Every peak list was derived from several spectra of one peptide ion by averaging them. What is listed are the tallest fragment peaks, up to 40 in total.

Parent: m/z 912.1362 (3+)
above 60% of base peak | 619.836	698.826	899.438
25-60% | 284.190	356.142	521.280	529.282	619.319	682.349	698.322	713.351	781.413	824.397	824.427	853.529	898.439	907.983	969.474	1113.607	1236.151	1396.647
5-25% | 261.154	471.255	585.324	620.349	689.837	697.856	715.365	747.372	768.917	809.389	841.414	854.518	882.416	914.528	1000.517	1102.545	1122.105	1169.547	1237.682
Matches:
* GLIVMNAVTAAANIPEEAAGQGQPGAQR 90%
Elemental formula: C115H192N36O39S | Calculated mass: 2733.3868 Da | Explained intensity: 36% | Backbone bonds with an ion: 7 of 27 | Order not shown by the fragments: G1-I3, V4-I14, P15-E16, E17-A18, G22-R28
Fragment assignments: y7 713.351 | y8 841.414 | y9 898.439 | y10 969.474 | y12 1169.547 | y14++ 698.322 | b3 284.190 | y8-NH3 824.397 | b7-NH3 682.349 | b8-NH3 781.413 | internal-PEE 356.142 | y14++ iso1 698.826

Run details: Sample species: Zea mays. Which fragmentation method? CID.